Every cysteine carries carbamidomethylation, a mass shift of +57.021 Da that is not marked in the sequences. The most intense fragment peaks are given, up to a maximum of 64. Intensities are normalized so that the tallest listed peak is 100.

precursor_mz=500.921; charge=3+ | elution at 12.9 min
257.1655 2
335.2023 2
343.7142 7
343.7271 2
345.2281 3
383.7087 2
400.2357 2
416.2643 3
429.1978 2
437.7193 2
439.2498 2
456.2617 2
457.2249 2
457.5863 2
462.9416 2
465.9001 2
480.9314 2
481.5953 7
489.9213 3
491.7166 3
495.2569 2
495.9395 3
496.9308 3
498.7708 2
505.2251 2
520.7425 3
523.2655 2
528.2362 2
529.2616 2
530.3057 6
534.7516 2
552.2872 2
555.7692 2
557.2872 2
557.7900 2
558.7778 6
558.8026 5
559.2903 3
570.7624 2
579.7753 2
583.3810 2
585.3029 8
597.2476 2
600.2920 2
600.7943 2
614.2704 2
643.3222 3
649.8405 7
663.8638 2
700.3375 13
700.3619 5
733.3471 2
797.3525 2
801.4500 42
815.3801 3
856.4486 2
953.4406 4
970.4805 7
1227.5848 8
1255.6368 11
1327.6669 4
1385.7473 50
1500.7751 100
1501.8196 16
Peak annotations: y3 at 345.2281 | y4 at 416.2643 | y5 at 530.3057 | y6²⁺ at 343.7142 | y7 at 801.4500 | y9²⁺ at 523.2655 | y10²⁺ at 558.7778 | y12 at 1385.7473 | b4 at 456.2617 | b5 at 585.3029 | b6 at 700.3375 | b11 at 1227.5848 | y2-NH3 at 257.1655 | y6-NH3²⁺ at 335.2023 | y11-NH3 at 1255.6368 | b7-H2O at 797.3525 | b8-H2O at 953.4406 | b9-NH3²⁺ at 534.7516 | parent-NH3³⁺ at 495.2569 | parent at 1500.7751
Matches:
1. DIRAEDDRNAAVR: 0.99
Matched intensity: 68%
Bonds covered: 10 of 12
Precursor neutral mass: 1499.741 Da

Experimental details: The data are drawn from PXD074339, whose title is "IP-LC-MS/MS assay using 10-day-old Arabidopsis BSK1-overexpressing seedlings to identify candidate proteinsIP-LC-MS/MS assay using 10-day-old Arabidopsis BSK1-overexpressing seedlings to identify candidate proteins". organism=Arabidopsis thaliana. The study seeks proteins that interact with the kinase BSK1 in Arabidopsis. Experimental condition: material: seedlings; time: 10 days; extract: anti-GFP immunoprecipitation. For digestion, trypsin was used. Instrument: timsTOF Pro, CID.